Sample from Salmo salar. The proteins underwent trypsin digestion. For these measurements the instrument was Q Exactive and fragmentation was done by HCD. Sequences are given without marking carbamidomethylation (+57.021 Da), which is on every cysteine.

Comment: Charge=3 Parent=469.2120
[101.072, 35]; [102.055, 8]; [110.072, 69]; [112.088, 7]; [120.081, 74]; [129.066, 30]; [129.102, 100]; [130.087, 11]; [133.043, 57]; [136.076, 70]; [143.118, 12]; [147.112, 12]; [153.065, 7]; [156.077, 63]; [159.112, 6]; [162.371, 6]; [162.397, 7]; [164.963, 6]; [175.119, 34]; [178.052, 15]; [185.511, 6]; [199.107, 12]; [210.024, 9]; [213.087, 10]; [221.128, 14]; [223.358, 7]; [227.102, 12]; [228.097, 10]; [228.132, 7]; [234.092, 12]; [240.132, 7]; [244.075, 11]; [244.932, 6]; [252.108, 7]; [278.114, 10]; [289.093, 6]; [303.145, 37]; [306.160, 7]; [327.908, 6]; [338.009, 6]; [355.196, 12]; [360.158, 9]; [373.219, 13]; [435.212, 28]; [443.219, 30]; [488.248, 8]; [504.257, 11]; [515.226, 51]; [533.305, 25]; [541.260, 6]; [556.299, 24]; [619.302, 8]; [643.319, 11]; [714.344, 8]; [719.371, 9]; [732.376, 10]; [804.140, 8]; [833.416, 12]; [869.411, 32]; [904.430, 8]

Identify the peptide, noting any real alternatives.
AGCTFPEKPDFH, probability 0.99

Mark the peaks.
a2 (101.072); immonium E (102.055); immonium H (110.072); immonium F (120.081); b2 (129.066); immonium C(cam) (133.043); y1 (156.077); b3 (289.093); y2 (303.145); internal PEK (355.196); internal PDF (360.158); y7^2 (435.212); internal KPDF (488.248); y4 (515.226); y5 (643.319); internal PEKPDF (714.344); y7 (869.411)

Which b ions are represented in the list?
b2 and b3.

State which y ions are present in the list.
y1, y2, y4, y5 and y7.

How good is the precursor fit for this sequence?
Calc. m/z 469.2117, error +0.7 ppm.